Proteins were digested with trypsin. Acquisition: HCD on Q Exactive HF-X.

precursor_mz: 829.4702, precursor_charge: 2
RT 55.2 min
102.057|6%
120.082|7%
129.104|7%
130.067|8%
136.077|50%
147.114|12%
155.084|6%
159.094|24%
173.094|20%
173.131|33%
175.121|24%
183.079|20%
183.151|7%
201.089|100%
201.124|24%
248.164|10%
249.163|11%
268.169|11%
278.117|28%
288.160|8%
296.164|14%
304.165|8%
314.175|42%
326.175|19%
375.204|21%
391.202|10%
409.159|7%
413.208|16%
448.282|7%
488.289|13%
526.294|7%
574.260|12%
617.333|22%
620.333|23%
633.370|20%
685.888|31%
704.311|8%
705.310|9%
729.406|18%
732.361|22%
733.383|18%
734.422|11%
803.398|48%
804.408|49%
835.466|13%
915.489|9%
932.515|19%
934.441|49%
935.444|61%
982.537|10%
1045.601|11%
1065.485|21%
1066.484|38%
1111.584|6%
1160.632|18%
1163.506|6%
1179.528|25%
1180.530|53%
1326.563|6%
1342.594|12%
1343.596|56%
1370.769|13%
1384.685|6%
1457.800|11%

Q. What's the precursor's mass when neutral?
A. First m/z − 1.00728, then × 2: 1656.926 Da.

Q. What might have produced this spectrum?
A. TVSPLDIQAIGDTVTK, probability 90%

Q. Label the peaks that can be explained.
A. 147.11 [y1] | 248.16 [y2] | 448.28 [y4] | 620.33 [y6] | 932.52 [y9] | 1045.60 [y10] | 1160.63 [y11] | 1370.77 [y13] | 685.89 [y13^2] | 1457.80 [y14] | 729.41 [y14^2] | 201.12 [b2] | 288.16 [b3] | 129.10 [y1-18] | 915.49 [y9-17] | 173.13 [a2]
Probably mixed in: WSTGDEFTTPEFIK (2+, m/z 829.40): 633.37 [y5] | 734.42 [y6] | 835.47 [y7] | 982.54 [y8] | 1111.58 [y9] | 1384.69 [y12]